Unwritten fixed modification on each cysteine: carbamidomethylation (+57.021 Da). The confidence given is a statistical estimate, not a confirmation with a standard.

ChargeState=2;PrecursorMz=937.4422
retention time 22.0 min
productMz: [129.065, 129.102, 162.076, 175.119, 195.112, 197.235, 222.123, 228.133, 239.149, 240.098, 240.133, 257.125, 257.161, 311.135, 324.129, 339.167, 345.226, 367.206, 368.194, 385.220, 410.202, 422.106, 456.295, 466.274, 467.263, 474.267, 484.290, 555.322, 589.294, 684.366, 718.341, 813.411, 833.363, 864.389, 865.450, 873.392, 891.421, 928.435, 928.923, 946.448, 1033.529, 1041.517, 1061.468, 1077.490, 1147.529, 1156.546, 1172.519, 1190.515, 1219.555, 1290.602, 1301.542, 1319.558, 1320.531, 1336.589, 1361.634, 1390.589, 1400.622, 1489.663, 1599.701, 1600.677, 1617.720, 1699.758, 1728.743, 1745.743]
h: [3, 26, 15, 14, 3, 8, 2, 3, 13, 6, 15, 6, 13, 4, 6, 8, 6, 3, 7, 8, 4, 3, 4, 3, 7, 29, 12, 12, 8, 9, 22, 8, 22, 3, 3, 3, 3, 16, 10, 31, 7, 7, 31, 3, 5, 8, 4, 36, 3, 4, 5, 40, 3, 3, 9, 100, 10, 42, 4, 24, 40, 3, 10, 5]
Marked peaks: 175.119 (y1); 345.226 (y3); 474.267 (y4); 589.294 (y5); 718.341 (y6); 833.363 (y7); 946.448 (y8); 1061.468 (y9); 1190.515 (y10); 1319.558 (y11); 1390.589 (y12); 1489.663 (y13); 1617.720 (y14); 873.392 (y15++); 257.161 (b2); 385.220 (b3); 484.290 (b4); 555.322 (b5); 684.366 (b6); 813.411 (b7); 928.435 (b8); 1041.517 (b9); 1156.546 (b10); 1400.622 (b12); 1600.677 (b14); 1699.758 (b15); 1172.519 (y10-H2O); 1301.542 (y11-H2O); 1599.701 (y14-H2O); 1728.743 (y15-NH3); 864.389 (y15-H2O++); 239.149 (b2-H2O); 240.133 (b2-NH3); 367.206 (b3-H2O); 368.194 (b3-NH3); 466.274 (b4-H2O); 467.263 (b4-NH3); 456.295 (a4); 928.923 (parent-NH3++); 228.133 (internal QV); 257.125 (internal QQ)
Best match: KQQVAEEDIDEDEAVR
Confidence: 99%
Modifications: none; Formula: C76H124N22O33; Intensity explained: 83%; Backbone bonds with an ion: 15 of 15; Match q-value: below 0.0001; Protein match: DUF7721 domain-containing protein (SMACR_00186, A0A8S9A4J2); Location: 104-119

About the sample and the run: The sample was prepared from Sordaria macrospora. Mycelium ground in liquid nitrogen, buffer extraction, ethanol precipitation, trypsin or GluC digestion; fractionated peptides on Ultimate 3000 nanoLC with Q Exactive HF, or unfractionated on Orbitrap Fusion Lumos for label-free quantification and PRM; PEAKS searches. Sample conditions: strain: R19027 (wild type); genotype: wild type; genome: PRJNA391581; material: mycelium; time: 7 days; medium: BMM liquid medium; method: trypsin digestion, pH 8. Proteins were cut into peptides with trypsin.